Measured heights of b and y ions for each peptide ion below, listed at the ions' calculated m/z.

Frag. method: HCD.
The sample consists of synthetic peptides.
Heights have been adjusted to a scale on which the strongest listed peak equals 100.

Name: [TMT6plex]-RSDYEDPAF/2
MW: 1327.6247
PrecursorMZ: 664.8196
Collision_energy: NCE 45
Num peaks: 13
166.086 26 y1
237.123 15 y2
334.176 9 y3
376.200 24 b4(2+)
386.271 24 b1
440.722 62 b5(2+)
473.303 6 b2
498.235 100 b6(2+)
546.762 3 b7(2+)
588.330 65 b3
751.394 9 b4
880.436 21 b5
995.463 32 b6

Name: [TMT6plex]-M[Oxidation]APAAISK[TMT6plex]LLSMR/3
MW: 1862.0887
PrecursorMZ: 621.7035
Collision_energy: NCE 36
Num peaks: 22
175.119 73 y1
306.159 5 y2
377.206 19 b1
393.191 13 y3
448.243 16 b2
488.812 6 y6(2+)
506.276 9 y4
532.328 14 y7(2+)
588.870 12 y8(2+)
619.360 10 y5
622.875 19 b8(2+)
624.389 17 y9(2+)
659.908 6 y10(2+)
679.418 13 b9(2+)
708.434 100 y11(2+)
735.960 12 b10(2+)
743.952 77 y12(2+)
779.476 9 b11(2+)
800.454 3 b6
844.996 6 b12(2+)
1063.650 9 y7
1486.898 3 y12

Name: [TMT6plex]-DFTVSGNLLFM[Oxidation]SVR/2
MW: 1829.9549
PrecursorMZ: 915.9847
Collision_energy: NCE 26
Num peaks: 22
175.119 52 y1
274.187 9 y2
345.197 100 b1
361.219 13 y3
492.266 48 b2
508.255 9 y4
593.313 52 b3
655.323 13 y5
692.382 65 b4
768.407 13 y6
779.414 35 b5
881.491 9 y7
950.478 22 b7
995.534 4 y8
1052.556 22 y9
1063.562 26 b8
1139.588 43 y10
1176.646 35 b9
1238.656 17 y11
1323.715 17 b10
1339.704 22 y12
1486.772 26 y13

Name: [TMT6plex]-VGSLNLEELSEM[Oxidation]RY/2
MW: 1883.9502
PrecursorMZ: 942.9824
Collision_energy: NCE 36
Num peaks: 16
182.081 4 y1
329.239 100 b1
338.182 25 y2
386.260 35 b2
473.292 61 b3
485.218 18 y3
586.376 37 b4
700.419 81 b5
701.292 2 y5
813.503 42 b6
852.445 5 b13(2+)
942.546 58 b7
1071.588 60 b8
1184.672 19 b9
1271.704 11 b10
1400.747 9 b11

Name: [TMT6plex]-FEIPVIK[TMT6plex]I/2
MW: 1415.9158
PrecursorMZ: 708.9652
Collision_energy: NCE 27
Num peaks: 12
377.239 21 b1
489.360 18 y2
506.281 54 b2
602.444 11 y3
619.365 100 b3
643.418 49 b7(2+)
716.418 3 b4
798.565 97 y5
815.486 8 b5
911.649 16 y6
928.570 9 b6
1040.692 9 y7

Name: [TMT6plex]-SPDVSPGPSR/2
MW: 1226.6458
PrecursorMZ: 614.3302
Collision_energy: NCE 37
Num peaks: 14
175.119 20 y1
317.202 62 b1
359.204 4 y3
416.225 2 y4
456.233 1 y9(2+)
513.278 22 y5
529.282 81 b3
600.310 15 y6
628.350 24 b4
699.378 100 y7
715.382 48 b5
814.405 6 y8
869.457 18 b7
911.458 66 y9

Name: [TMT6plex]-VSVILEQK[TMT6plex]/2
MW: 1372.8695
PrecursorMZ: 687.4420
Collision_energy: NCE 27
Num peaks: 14
329.239 100 b1
376.276 39 y1
416.271 26 b2
504.334 51 y2
515.339 48 b3
628.423 56 b4
633.377 44 y3
741.507 32 b5
746.461 55 y4
859.545 36 y5
870.550 31 b6
958.613 9 y6
998.608 12 b7
1045.646 50 y7

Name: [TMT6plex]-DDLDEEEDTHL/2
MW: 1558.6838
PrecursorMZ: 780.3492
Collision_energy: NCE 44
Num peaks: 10
269.161 52 y2
345.197 34 b1
370.208 6 y3
460.224 100 b2
573.308 24 b3
688.335 95 b4
817.378 38 b5
946.420 21 b6
1075.463 7 b7
1190.490 17 b8

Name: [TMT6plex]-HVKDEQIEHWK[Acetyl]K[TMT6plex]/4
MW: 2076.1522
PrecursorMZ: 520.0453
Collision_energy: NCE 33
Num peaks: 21
273.694 8 y2(2+)
297.700 13 b3(2+)
355.213 42 b4(2+)
366.734 54 y3(2+)
376.276 100 y1
419.735 13 b5(2+)
435.263 37 y4(2+)
449.240 10 b9(3+)
483.764 26 b6(2+)
499.785 14 y5(2+)
540.306 17 b7(2+)
546.381 92 y2
556.327 11 y6(2+)
567.969 7 b11(3+)
604.827 68 b8(2+)
620.356 25 y7(2+)
673.357 45 b9(2+)
684.877 22 y8(2+)
732.461 47 y3
742.391 23 y9(2+)
869.519 9 y4

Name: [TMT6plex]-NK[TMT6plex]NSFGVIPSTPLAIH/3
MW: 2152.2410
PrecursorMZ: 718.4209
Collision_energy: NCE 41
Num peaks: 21
156.077 100 y1
269.161 12 y2
340.198 4 y3
344.213 2 b1
351.239 1 b2(2+)
408.261 3 b3(2+)
451.777 6 b4(2+)
525.311 10 b5(2+)
550.335 3 y5
553.822 61 b6(2+)
603.356 71 b7(2+)
651.382 1 y6
659.898 46 b8(2+)
701.471 1 b2
751.940 3 b10(2+)
815.514 1 b3
902.546 1 b4
1049.614 3 b5
1106.636 6 b6
1205.704 9 b7
1318.788 5 b8

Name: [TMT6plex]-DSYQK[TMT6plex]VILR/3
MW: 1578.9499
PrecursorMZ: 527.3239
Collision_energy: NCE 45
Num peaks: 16
175.119 100 y1
288.203 14 y2
345.197 33 b1
401.287 12 y3
432.229 37 b2
493.340 3 y6(2+)
500.355 10 y4
540.808 95 b5(2+)
574.871 4 y7(2+)
590.342 32 b6(2+)
595.292 37 b3
618.387 23 y8(2+)
646.884 7 b7(2+)
723.351 36 b4
857.613 2 y5
985.672 2 y6